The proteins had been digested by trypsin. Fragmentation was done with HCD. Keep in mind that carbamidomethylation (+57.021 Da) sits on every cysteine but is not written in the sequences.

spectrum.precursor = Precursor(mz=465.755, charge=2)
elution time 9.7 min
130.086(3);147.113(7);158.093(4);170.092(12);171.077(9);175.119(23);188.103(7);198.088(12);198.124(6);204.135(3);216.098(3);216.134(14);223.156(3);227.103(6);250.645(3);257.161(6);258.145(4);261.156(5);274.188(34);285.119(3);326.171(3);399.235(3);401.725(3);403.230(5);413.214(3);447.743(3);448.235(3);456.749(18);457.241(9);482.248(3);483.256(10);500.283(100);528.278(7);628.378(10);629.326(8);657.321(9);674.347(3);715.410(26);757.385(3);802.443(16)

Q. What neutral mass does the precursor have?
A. It is 929.495 Da, since (m/z − 1.00728) × 2 gives that value.

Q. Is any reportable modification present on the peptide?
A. Modifications to report: none.

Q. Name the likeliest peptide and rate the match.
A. QSSKPEVR - near certain

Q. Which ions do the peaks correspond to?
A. 158.093 (y1-17), 175.119 (y1), 188.103 (a2), 198.088 (b2-18), 198.124 (SK-18 internal), 216.098 (b2), 216.134 (SK internal), 227.103 (PE internal), 250.645 (y4(2+)), 257.161 (y2-17), 274.188 (y2), 285.119 (b3-18), 326.171 (PEV internal), 401.725 (y7(2+)), 403.230 (y3), 413.214 (b4-18), 456.749 (precursor-18(2+)), 457.241 (precursor-17(2+)), 483.256 (y4-17), 500.283 (y4), 528.278 (b5), 628.378 (y5), 629.326 (a6), 657.321 (b6), 715.410 (y6), 802.443 (y7)

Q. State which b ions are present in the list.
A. b2, b5 and b6.

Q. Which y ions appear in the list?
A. y1, y2, y3, y4, y5, y6 and y7.

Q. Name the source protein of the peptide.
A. Protein O-glucosyltransferase 3 (POGLUT3, Q7Z4H8), residues 472 to 479.